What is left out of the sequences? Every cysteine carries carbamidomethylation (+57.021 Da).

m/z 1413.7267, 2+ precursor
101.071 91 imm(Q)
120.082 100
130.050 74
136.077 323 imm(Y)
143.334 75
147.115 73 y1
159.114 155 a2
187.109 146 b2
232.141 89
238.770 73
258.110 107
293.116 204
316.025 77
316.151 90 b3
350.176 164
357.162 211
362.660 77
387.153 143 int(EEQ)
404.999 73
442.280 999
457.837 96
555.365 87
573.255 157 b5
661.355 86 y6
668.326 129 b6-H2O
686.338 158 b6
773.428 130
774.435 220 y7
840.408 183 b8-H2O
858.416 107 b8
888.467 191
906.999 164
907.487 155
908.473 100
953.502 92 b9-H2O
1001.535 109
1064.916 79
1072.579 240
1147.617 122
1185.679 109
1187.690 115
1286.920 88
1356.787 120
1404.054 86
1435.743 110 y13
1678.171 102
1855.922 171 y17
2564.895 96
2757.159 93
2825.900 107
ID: SVEEQIATIYTGVNGYLDVLETGQVK 90%
Modifications: none
Precursor mass error: +1.9 ppm
Explained intensity: 34%
Cleavages seen: 10 of 25
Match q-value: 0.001
Observed mass: 2825.439 Da
Order not shown by the fragments: S1-V2, E4-Q5, A7-T8, Y10-V13, N14-V19, E21-V25

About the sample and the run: The sample comes from Marchantia polymorpha. For digestion, trypsin was used. Measured on Q Exactive (HCD).